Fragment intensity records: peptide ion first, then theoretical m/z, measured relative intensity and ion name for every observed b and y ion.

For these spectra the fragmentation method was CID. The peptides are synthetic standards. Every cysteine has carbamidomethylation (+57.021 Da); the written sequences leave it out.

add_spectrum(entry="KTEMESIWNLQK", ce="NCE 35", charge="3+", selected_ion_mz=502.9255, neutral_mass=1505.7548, peak_list={147.113: (4, "y1"), 180.100: (1, "b3²⁺"), 194.631: (1, "y3²⁺"), 230.150: (1, "b2"), 251.653: (1, "y4²⁺"), 275.171: (5, "y2"), 310.141: (2, "b5²⁺"), 344.692: (40, "y5²⁺"), 353.657: (6, "b6²⁺"), 359.193: (2, "b3"), 388.255: (10, "y3"), 401.235: (53, "y6²⁺"), 410.199: (22, "b7²⁺"), 444.751: (10, "y7²⁺"), 490.233: (5, "b4"), 502.298: (1, "y4"), 503.239: (1, "b8²⁺"), 509.272: (1, "y8²⁺"), 560.261: (4, "b9²⁺"), 574.792: (2, "y9²⁺"), 616.803: (15, "b10²⁺"), 619.276: (11, "b5"), 639.313: (1, "y10²⁺"), 680.832: (58, "b11²⁺"), 688.378: (100, "y5"), 706.308: (26, "b6"), 801.462: (5, "y6"), 819.392: (24, "b7"), 888.494: (2, "y7"), 1005.471: (1, "b8"), 1119.514: (1, "b9"), 1232.598: (1, "b10")})

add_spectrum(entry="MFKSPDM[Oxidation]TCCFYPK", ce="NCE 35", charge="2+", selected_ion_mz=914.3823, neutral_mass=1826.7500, peak_list={279.116: (3, "b2"), 407.211: (24, "b3"), 407.229: (24, "y3"), 488.207: (1, "y7²⁺"), 494.243: (46, "b4"), 554.297: (2, "y4"), 561.724: (2, "y8²⁺"), 591.296: (2, "b5"), 637.737: (3, "b10²⁺"), 667.764: (6, "y10²⁺"), 706.323: (19, "b6"), 711.271: (12, "b11²⁺"), 711.280: (12, "y11²⁺"), 714.328: (5, "y5"), 775.328: (42, "y12²⁺"), 792.803: (4, "b12²⁺"), 841.330: (6, "b13²⁺"), 848.862: (13, "y13²⁺"), 853.358: (6, "b7"), 874.359: (15, "y6"), 954.406: (1, "b8"), 975.406: (10, "y7"), 1114.437: (3, "b9"), 1122.442: (33, "y8"), 1237.469: (8, "y9"), 1274.467: (1, "b10"), 1334.521: (99, "y10"), 1421.536: (100, "b11"), 1421.553: (100, "y11"), 1549.648: (3, "y12"), 1584.599: (27, "b12")})

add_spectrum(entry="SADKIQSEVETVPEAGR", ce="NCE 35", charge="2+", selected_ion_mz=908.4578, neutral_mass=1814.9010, peak_list={274.103: (1, "b3"), 303.178: (11, "y3"), 402.198: (5, "b4"), 430.211: (1, "b8²⁺"), 432.220: (2, "y4"), 479.254: (1, "y9²⁺"), 515.282: (18, "b5"), 529.273: (100, "y5"), 544.267: (1, "b10²⁺"), 587.291: (1, "y11²⁺"), 628.341: (14, "y6"), 643.341: (10, "b6"), 644.325: (1, "b12²⁺"), 707.862: (2, "y13²⁺"), 729.389: (26, "y7"), 730.373: (9, "b7"), 757.373: (3, "b14²⁺"), 771.910: (23, "y14²⁺"), 821.402: (1, "b16²⁺"), 829.423: (11, "y15²⁺"), 858.432: (31, "y8"), 859.416: (14, "b8"), 864.942: (2, "y16²⁺"), 957.500: (22, "y9"), 958.484: (19, "b9"), 1086.543: (13, "y10"), 1087.527: (14, "b10"), 1173.575: (40, "y11"), 1188.574: (7, "b11"), 1287.643: (60, "b12"), 1301.633: (37, "y12"), 1384.695: (1, "b13"), 1414.717: (20, "y13"), 1513.738: (5, "b14"), 1584.775: (2, "b15"), 1641.797: (1, "b16"), 1657.839: (1, "y15")})

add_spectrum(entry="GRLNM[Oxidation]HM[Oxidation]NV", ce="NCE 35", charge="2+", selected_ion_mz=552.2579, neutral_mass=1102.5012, peak_list={214.130: (6, "b2"), 232.129: (6, "y2"), 258.615: (1, "y4²⁺"), 327.214: (3, "b3"), 363.179: (20, "b6²⁺"), 379.165: (31, "y3"), 436.697: (96, "b7²⁺"), 441.257: (9, "b4"), 445.697: (2, "y7²⁺"), 493.718: (100, "b8²⁺"), 516.224: (19, "y4"), 523.747: (1, "y8²⁺"), 588.292: (22, "b5"), 663.259: (5, "y5"), 725.351: (61, "b6"), 777.302: (3, "y6"), 872.387: (10, "b7"), 890.386: (3, "y7")})

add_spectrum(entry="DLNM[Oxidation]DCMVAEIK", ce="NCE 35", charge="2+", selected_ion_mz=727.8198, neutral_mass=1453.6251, peak_list={229.118: (2, "b2"), 260.197: (12, "y2"), 343.161: (4, "b3"), 389.239: (11, "y3"), 460.277: (36, "y4"), 483.225: (1, "y8²⁺"), 490.197: (8, "b4"), 556.743: (2, "y9²⁺"), 559.345: (12, "y5"), 605.224: (13, "b5"), 613.764: (100, "y10²⁺"), 670.306: (6, "y11²⁺"), 690.385: (10, "y6"), 765.254: (3, "b6"), 850.416: (9, "y7"), 896.295: (7, "b7"), 965.443: (21, "y8"), 995.363: (19, "b8"), 1066.400: (10, "b9"), 1112.479: (12, "y9"), 1195.443: (15, "b10"), 1226.521: (6, "y10"), 1308.527: (16, "b11"), 1339.605: (1, "y11")})

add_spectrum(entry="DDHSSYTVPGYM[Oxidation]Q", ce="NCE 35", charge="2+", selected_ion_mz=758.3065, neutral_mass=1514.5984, peak_list={231.061: (1, "b2"), 294.112: (1, "y2"), 368.120: (1, "b3"), 453.185: (1, "b8²⁺"), 455.152: (1, "b4"), 457.175: (1, "y3"), 514.197: (1, "y4"), 530.223: (1, "b10²⁺"), 542.184: (1, "b5"), 611.249: (100, "y5"), 643.280: (1, "y11²⁺"), 685.272: (5, "b12²⁺"), 700.793: (1, "y12²⁺"), 705.247: (2, "b6"), 710.318: (3, "y6"), 806.295: (3, "b7"), 811.365: (1, "y7"), 905.364: (69, "b8"), 974.429: (1, "y8"), 1002.416: (1, "b9"), 1059.438: (1, "b10"), 1061.461: (1, "y9"), 1148.493: (1, "y10"), 1222.501: (2, "b11"), 1285.552: (1, "y11"), 1369.536: (2, "b12")})

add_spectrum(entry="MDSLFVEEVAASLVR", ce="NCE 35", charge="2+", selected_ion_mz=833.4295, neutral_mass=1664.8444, peak_list={247.075: (1, "b2"), 274.187: (7, "y2"), 334.107: (4, "b3"), 358.227: (1, "y7²⁺"), 387.271: (20, "y3"), 447.191: (6, "b4"), 474.303: (77, "y4"), 487.269: (1, "y9²⁺"), 545.341: (85, "y5"), 594.259: (14, "b5"), 610.338: (1, "y11²⁺"), 616.378: (71, "y6"), 666.880: (2, "y12²⁺"), 693.328: (20, "b6"), 710.396: (3, "y13²⁺"), 715.446: (31, "y7"), 767.909: (1, "y14²⁺"), 822.370: (9, "b7"), 844.489: (37, "y8"), 951.413: (15, "b8"), 973.531: (100, "y9"), 1050.481: (30, "b9"), 1072.600: (76, "y10"), 1121.518: (44, "b10"), 1192.555: (45, "b11"), 1219.668: (51, "y11"), 1279.588: (17, "b12"), 1332.752: (5, "y12"), 1392.672: (4, "b13"), 1419.784: (3, "y13"), 1491.740: (12, "b14"), 1534.811: (1, "y14")})

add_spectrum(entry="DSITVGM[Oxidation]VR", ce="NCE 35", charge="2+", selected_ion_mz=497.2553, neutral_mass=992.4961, peak_list={175.119: (4, "y1"), 203.066: (2, "b2"), 274.187: (6, "y2"), 289.160: (1, "y5²⁺"), 316.150: (10, "b3"), 339.684: (2, "y6²⁺"), 396.226: (21, "y7²⁺"), 417.198: (18, "b4"), 421.223: (6, "y3"), 439.742: (23, "y8²⁺"), 478.244: (100, "y4"), 516.266: (16, "b5"), 573.288: (3, "b6"), 577.313: (29, "y5"), 678.360: (63, "y6"), 720.323: (4, "b7"), 791.444: (3, "y7"), 819.392: (4, "b8")})

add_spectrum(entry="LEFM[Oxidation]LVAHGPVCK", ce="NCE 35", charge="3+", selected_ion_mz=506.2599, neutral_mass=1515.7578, peak_list={147.113: (1, "y1"), 154.075: (1, "y2²⁺"), 203.610: (1, "y3²⁺"), 243.134: (9, "b2"), 252.136: (1, "y4²⁺"), 280.647: (1, "y5²⁺"), 307.143: (1, "y2"), 349.176: (1, "y6²⁺"), 384.695: (2, "y7²⁺"), 390.202: (1, "b3"), 406.212: (1, "y3"), 434.229: (3, "y8²⁺"), 479.247: (1, "b8²⁺"), 490.771: (2, "y9²⁺"), 537.238: (1, "b4"), 556.284: (1, "b10²⁺"), 560.286: (2, "y5"), 564.289: (6, "y10²⁺"), 605.818: (5, "b11²⁺"), 637.823: (100, "y11²⁺"), 650.322: (1, "b5"), 685.833: (1, "b12²⁺"), 697.345: (1, "y6"), 702.344: (14, "y12²⁺"), 749.390: (1, "b6"), 768.382: (1, "y7"), 820.427: (1, "b7"), 867.451: (1, "y8"), 957.486: (1, "b8"), 980.535: (1, "y9"), 1014.508: (1, "b9"), 1111.560: (1, "b10"), 1127.570: (1, "y10"), 1210.629: (1, "b11")})

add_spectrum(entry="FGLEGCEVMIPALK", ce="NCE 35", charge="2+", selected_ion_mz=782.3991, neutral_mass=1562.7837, peak_list={260.197: (3, "y2"), 318.181: (3, "b3"), 331.234: (2, "y3"), 386.243: (1, "y7²⁺"), 428.287: (100, "y4"), 447.224: (8, "b4"), 504.245: (1, "b5"), 541.371: (18, "y5"), 559.291: (1, "y10²⁺"), 623.812: (1, "y11²⁺"), 664.276: (4, "b6"), 672.411: (27, "y6"), 680.354: (8, "y12²⁺"), 708.865: (2, "y13²⁺"), 771.480: (14, "y7"), 793.319: (3, "b7"), 892.387: (13, "b8"), 900.522: (14, "y8"), 1023.427: (20, "b9"), 1060.553: (12, "y9"), 1117.574: (41, "y10"), 1136.511: (82, "b10"), 1233.564: (1, "b11"), 1246.617: (11, "y11"), 1304.601: (3, "b12"), 1359.701: (1, "y12"), 1416.723: (1, "y13"), 1417.685: (7, "b13")})

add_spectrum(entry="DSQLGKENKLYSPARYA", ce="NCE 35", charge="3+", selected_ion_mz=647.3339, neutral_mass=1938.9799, peak_list={203.066: (1, "b2"), 205.113: (1, "y3²⁺"), 253.118: (1, "y2"), 289.158: (4, "y5²⁺"), 315.166: (1, "b6²⁺"), 331.125: (12, "b3"), 332.674: (1, "y6²⁺"), 409.219: (2, "y3"), 414.206: (1, "y7²⁺"), 436.709: (1, "b8²⁺"), 444.209: (9, "b4"), 470.748: (1, "y8²⁺"), 480.257: (4, "y4"), 501.230: (6, "b5"), 534.795: (5, "y9²⁺"), 557.299: (30, "b10²⁺"), 577.309: (52, "y5"), 591.817: (12, "y10²⁺"), 629.325: (8, "b6"), 638.830: (11, "b11²⁺"), 656.338: (2, "y11²⁺"), 664.341: (63, "y6"), 682.346: (7, "b12²⁺"), 720.386: (7, "y12²⁺"), 730.873: (1, "b13²⁺"), 748.896: (48, "y13²⁺"), 758.368: (7, "b7"), 766.391: (2, "b14²⁺"), 805.438: (32, "y14²⁺"), 827.405: (100, "y7"), 844.442: (2, "b15²⁺"), 869.468: (4, "y15²⁺"), 872.411: (5, "b8"), 925.973: (1, "b16²⁺"), 940.489: (22, "y8"), 1000.506: (11, "b9"), 1068.584: (1, "y9"), 1113.590: (1, "b10"), 1182.627: (1, "y10"), 1276.653: (1, "b11"), 1311.669: (1, "y11"), 1363.685: (1, "b12"), 1496.786: (1, "y13")})

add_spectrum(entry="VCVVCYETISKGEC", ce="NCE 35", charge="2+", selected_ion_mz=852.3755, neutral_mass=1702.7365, peak_list={260.106: (9, "b2"), 308.091: (2, "y2"), 359.175: (22, "b3"), 365.113: (12, "y3"), 397.689: (1, "y7²⁺"), 458.243: (14, "b4"), 462.211: (1, "y8²⁺"), 493.208: (36, "y4"), 580.240: (100, "y5"), 618.274: (8, "b5"), 623.758: (1, "y10²⁺"), 670.323: (2, "b11²⁺"), 693.324: (23, "y6"), 698.834: (4, "b12²⁺"), 722.826: (3, "y12²⁺"), 763.355: (29, "b13²⁺"), 781.337: (16, "b6"), 794.371: (32, "y7"), 802.841: (5, "y13²⁺"), 910.380: (18, "b7"), 923.414: (20, "y8"), 1011.427: (11, "b8"), 1086.477: (25, "y9"), 1124.511: (53, "b9"), 1211.543: (10, "b10"), 1246.508: (47, "y10"), 1339.638: (21, "b11"), 1345.576: (32, "y11"), 1396.660: (13, "b12"), 1444.645: (24, "y12"), 1525.703: (55, "b13")})

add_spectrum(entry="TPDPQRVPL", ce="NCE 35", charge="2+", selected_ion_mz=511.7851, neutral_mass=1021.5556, peak_list={199.108: (12, "b2"), 229.155: (87, "y2"), 306.695: (1, "y5²⁺"), 314.135: (34, "b3"), 328.223: (8, "y3"), 348.177: (4, "b6²⁺"), 355.221: (27, "y6²⁺"), 397.711: (14, "b7²⁺"), 411.187: (1, "b4"), 412.735: (18, "y7²⁺"), 446.238: (14, "b8²⁺"), 461.261: (48, "y8²⁺"), 484.324: (11, "y4"), 539.246: (3, "b5"), 612.383: (6, "y5"), 695.347: (11, "b6"), 709.436: (84, "y6"), 794.416: (100, "b7"), 824.462: (21, "y7"), 891.468: (1, "b8"), 921.515: (1, "y8")})